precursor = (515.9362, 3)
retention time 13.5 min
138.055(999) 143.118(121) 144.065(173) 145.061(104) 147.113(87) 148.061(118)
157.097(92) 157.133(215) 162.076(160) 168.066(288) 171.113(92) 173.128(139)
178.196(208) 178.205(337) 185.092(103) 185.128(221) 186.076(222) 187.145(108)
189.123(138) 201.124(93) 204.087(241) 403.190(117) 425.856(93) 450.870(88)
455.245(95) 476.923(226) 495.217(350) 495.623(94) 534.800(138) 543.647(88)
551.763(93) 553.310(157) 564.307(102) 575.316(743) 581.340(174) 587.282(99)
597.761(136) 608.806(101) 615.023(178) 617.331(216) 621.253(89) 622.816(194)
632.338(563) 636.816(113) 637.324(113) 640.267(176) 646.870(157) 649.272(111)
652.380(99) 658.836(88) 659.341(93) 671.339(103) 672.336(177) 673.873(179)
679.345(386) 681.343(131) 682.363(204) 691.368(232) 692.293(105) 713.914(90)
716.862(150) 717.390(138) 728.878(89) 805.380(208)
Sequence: LAM(ox)EKTDPNKAAAVA (confidence 0.90)
Modifications: oxidation on M3 | Elemental formula: C65H112N18O23S | Calculated monoisotopic mass: 1544.7868 Da | Precursor mass error: -0.0 ppm | Matched intensity: 17% | Cleavages seen: 5 of 14 | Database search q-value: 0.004 | From protein: Uncharacterized protein (LOC112286755, A0A2K1K4M2) | Measured neutral mass: 1544.787 Da | Residues the ladder does not order: M3-D7, P8-A13
Fragment matches:
a2: 157.133
y2-H2O: 171.113
b2: 185.128
y2: 189.123
b7 2+: 403.190
b6-H2O: 672.336
b13 2+: 679.345
y13 2+: 681.343
y14 2+: 716.862
b14 2+: 728.878
b7: 805.380

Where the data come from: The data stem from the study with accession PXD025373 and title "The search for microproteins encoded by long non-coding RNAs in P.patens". Sample source (organism): Physcomitrium patens. Sample conditions: material: gametophore; extract: endogenous peptides. Digestion enzyme: none used. The instrument was Q Exactive HF, and the fragmentation method was HCD.